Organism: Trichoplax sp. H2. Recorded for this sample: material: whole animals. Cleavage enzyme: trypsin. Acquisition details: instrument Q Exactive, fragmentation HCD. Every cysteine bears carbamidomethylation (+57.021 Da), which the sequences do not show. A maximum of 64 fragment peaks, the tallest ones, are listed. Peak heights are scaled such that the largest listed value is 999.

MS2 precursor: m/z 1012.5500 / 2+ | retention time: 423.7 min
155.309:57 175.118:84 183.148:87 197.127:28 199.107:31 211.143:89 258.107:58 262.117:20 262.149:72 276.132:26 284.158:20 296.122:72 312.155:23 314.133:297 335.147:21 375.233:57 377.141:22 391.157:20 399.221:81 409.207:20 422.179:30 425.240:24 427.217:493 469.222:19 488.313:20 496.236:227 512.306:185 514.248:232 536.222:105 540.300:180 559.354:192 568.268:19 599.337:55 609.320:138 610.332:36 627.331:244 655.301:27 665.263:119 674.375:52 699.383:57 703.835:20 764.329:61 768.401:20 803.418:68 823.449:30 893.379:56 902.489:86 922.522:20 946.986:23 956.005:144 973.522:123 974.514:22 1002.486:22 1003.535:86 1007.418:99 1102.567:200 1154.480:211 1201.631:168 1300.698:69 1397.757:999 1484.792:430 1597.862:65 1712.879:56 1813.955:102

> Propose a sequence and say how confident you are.
IPTDLSPVVEAVEDALLSR, very high, 99%

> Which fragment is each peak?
[(175.118, "y1"), (183.148, "a2"), (197.127, "internal-PV"), (199.107, "internal-PT"), (211.143, "b2"), (262.149, "y2"), (284.158, "internal-SPV"), (296.122, "internal-PTD-H2O"), (314.133, "internal-PTD"), (375.233, "y3"), (399.221, "a4"), (409.207, "b4-H2O"), (425.240, "internal-PVVE"), (427.217, "b4"), (488.313, "y4"), (512.306, "a5"), (514.248, "internal-PTDLS"), (540.300, "b5"), (559.354, "y5"), (599.337, "a6"), (609.320, "b6-H2O"), (627.331, "b6"), (674.375, "y6"), (699.383, "y13^2+"), (803.418, "y7"), (823.449, "b8"), (902.489, "y8"), (922.522, "b9"), (946.986, "y18-H2O^2+"), (956.005, "y18^2+"), (973.522, "y9"), (1003.535, "precursor-H2O^2+"), (1102.567, "y10"), (1201.631, "y11"), (1300.698, "y12"), (1397.757, "y13"), (1484.792, "y14"), (1597.862, "y15"), (1712.879, "y16"), (1813.955, "y17")]

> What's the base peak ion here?
Peak at m/z 1397.757, assigned y13: the last 13 residues (PVVEAVEDALLSR), charge 1+.

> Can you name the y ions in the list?
y1, y2, y3, y4, y5, y6, y7, y8, y9, y10, y11, y12, y13, y14, y15, y16, y17 and y18.

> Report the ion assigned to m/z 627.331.
Identity of m/z 627.331: b6 - the first 6 residues (IPTDLS), charge 1+.